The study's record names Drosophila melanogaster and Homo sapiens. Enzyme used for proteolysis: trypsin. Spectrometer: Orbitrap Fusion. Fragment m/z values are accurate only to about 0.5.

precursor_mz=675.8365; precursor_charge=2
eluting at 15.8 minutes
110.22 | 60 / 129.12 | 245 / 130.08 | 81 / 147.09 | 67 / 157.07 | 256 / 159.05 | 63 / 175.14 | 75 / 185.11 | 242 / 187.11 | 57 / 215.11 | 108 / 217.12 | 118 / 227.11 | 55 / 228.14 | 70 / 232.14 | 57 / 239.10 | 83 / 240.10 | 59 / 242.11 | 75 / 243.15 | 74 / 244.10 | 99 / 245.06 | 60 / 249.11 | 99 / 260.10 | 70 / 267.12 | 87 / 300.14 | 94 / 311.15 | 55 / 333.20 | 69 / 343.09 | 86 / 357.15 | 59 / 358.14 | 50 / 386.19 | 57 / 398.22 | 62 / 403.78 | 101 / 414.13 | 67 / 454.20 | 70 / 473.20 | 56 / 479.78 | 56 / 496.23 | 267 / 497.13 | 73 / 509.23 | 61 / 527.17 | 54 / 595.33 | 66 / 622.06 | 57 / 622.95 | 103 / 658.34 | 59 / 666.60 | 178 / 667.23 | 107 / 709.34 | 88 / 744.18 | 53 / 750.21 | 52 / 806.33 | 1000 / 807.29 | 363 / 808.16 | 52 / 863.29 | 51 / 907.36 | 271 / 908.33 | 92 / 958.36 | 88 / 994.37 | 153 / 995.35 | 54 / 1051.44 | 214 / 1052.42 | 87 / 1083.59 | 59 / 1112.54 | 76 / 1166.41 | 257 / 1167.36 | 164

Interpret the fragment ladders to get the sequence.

With a charge of 2+, the precursor at m/z 675.8365 amounts to 1349.658 Da as a neutral molecule.

y series, reading in from the C-terminus, initial value water plus a proton (19.018):
y1 175.14: +156.12 = R
y2 232.14: +57.00 = G
y3 333.20: +101.06 = T
y4 496.23: +163.03 = Y
y5 595.33: +99.10 = V
y6 709.34: +114.01 = N
y7 806.33: +96.99 = P
y8 907.36: +101.03 = T
y9 994.37: +87.01 = S
y10 1051.44: +57.07 = G
y11 1166.41: +114.97 = D
What is left from the last y ion to MH+: 184.26 = possibly A + L/I, or P + S (order not shown)

b series, reading in from the N-terminus, initial value a proton (1.007):
b2 185.11: +184.10 = possibly A + L/I, or P + S (order not shown)
b3 300.14: +115.03 = D
b4 357.15: +57.01 = G

These singly charged ions give only part of the sequence: [gap 184.10]DGSTPNVYTGR.

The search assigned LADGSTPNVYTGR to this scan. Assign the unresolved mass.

LA accounts for the 184.10 gap (calc. 184.121).
Its calculated mass is 1349.658 Da, and the precursor gives 1349.658.

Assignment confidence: 99%
Fragment annotation: 157.07 is a2 or y1-H2O; 175.14 is y1; 185.11 is b2; 215.11 is y2-NH3; 232.14 is y2; 300.14 is b3; 333.20 is y3; 357.15 is b4; 403.78 is y7²⁺; 454.20 is y8²⁺; 496.23 is y4; 497.13 is y4 isotope; 527.17 is b6-H2O; 595.33 is y5; 666.60 is p-H2O²⁺; 709.34 is y6; 806.33 is y7; 807.29 is y7 isotope; 907.36 is y8; 908.33 is y8 isotope; 994.37 is y9; 995.35 is y9 isotope; 1051.44 is y10; 1052.42 is y10 isotope; 1166.41 is y11; 1167.36 is y11 isotope